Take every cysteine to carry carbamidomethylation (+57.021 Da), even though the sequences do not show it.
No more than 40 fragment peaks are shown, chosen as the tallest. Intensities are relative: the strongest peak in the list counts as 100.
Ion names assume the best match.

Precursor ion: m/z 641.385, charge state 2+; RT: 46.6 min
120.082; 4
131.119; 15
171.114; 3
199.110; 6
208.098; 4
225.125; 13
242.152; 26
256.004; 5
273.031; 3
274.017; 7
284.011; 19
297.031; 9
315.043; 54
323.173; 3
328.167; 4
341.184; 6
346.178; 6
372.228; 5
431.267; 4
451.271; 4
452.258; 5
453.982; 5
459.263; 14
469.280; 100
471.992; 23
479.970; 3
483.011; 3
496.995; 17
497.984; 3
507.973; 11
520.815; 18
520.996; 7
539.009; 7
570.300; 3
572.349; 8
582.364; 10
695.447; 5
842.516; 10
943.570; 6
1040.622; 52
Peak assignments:
372.23	y3 +PQK
469.28	y4 +P
582.36	y5 +I
695.45	y6 +L
842.52	y7 +F
943.57	y8 +T
1040.62	y9 +P
520.82	y9²⁺
242.15	b2 +IQ
451.27	y4-H2O
452.26	y4-NH3
225.13	b2-NH3
570.30	b5-NH3
171.11	int. PT-CO
199.11	int. PT
323.17	int. PPQ
328.17	int. PTF-H2O
346.18	int. PTF
459.26	int. PTFL
572.35	int. PTFLI
120.08	imm(F)
First choice: IQPTFLIPPQK (prob. 0.99)
Mods: none
Formula: C62H100N14O15
Calculated mass: 1280.7493 Da
Bonds covered: 7 of 10
From protein: Zinc finger protein 829 (ZNF829, Q3KNS6)
Protein positions: 138-148
Order not fixed by the main ion series: I1-Q2, P9-K11

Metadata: The material is from Homo sapiens. Fragmentation was carried out by HCD.